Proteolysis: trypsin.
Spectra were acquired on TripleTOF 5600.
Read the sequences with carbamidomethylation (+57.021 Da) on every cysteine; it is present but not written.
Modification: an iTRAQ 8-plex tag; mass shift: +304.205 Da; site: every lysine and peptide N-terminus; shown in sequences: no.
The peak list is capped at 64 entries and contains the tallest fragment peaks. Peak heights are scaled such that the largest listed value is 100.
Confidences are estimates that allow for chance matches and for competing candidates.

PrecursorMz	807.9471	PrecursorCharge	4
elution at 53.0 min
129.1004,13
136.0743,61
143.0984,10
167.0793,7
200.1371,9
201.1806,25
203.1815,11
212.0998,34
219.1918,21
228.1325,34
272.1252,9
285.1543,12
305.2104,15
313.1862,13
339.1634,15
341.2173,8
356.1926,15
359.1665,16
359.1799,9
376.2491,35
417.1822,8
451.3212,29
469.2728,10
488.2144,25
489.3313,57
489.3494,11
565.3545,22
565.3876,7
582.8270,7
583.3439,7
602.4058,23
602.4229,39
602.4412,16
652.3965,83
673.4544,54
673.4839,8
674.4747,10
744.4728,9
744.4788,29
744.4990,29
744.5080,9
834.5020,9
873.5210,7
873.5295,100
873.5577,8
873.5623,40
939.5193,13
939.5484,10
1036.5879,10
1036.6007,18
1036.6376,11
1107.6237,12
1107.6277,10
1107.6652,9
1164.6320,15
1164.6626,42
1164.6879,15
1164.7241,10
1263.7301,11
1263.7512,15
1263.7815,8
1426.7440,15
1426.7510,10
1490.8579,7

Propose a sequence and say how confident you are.
ALIAAEYAGVQVQLAPNFEMGVSNK
Estimated probability: 99%

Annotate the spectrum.
Y immonium at 136.0743, internal-AAE at 272.1252, internal-GVQ at 285.1543, internal-QLA at 313.1862, internal-VQL at 341.2173, internal-QVQ at 356.1926, b1 at 376.2491, internal-EMGV at 417.1822, y1 at 451.3212, internal-PNFE at 488.2144, b2 at 489.3313, y2 at 565.3545, b3 at 602.4229, y3 at 652.3965, b4 at 673.4544, b5 at 744.4990, b6 at 873.5295, y6 at 939.5193, b7 at 1036.6007, b8 at 1107.6277, b9 at 1164.6626, b10 at 1263.7301, y10 at 1426.7440, b12 at 1490.8579

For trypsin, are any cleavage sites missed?
The peptide contains none.

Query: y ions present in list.
y1, y2, y3, y6 and y10.

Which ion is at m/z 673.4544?
The signal at m/z 673.4544 corresponds to b4, namely the first 4 residues (ALIA), charge 1+.